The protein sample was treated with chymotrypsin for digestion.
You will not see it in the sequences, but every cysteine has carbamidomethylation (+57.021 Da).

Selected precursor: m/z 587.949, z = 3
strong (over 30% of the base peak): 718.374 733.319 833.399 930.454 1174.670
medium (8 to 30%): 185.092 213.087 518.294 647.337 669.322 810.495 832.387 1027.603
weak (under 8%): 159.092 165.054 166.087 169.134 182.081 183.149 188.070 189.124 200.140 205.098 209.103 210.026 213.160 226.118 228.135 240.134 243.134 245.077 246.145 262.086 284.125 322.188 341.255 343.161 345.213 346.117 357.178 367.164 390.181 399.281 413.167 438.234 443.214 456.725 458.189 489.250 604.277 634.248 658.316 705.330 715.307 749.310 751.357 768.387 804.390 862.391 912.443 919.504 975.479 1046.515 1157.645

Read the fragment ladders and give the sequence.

The neutral mass is 1760.825 Da for the 3+ precursor at m/z 587.949.

Start at 19.018 (water plus a proton) and follow the y series from the C-terminus:
y(n) 518.294: +499.276 = a stretch that the mass alone does not identify
y(n) 647.337: +129.043 = E
y(n) 718.374: +71.037 = A
y(n) 833.399: +115.025 = D
y(n) 930.454: +97.055 = P
Subtract the last y ion from the whole peptide (MH+): 831.38 = a stretch that the mass alone does not identify

b ladder as read from the N-terminus, with a proton (1.007) as the base:
b2 262.086: +261.079 = possibly C(+57.02) + T, or M(+15.99) + N
b3 390.181: +128.095 = K
b4 489.250: +99.069 = V
b5 604.277: +115.027 = D
b6 733.319: +129.042 = E
b7 832.387: +99.068 = V

That gives {261.079}KVDEVPDAE{499.276}; these steps do not settle the rest.

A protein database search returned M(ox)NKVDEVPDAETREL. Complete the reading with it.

261.079 Da is M(ox)N, whose residues add up to 261.078.
499.276 Da is TREL, whose residues add up to 499.275.
Whole peptide: calculated 1760.825 Da, measured 1760.825.

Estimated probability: 0.99
Matched peaks:
518.294,y4
647.337,y5
718.374,y6
833.399,y7
930.454,y8
262.086,b2
390.181,b3
489.250,b4
604.277,b5
733.319,b6
367.164,b6++
832.387,b7
751.357,b13++
243.134,y2-H2O
912.443,y8-H2O
456.725,y8-H2O++
669.322,b6-CH4SO
715.307,b6-H2O
768.387,b7-CH4SO
804.390,a7
185.092,internal PD-CO
213.087,internal PD
245.077,internal DE
284.125,internal PDA
413.167,internal PDAE
443.214,internal VDEV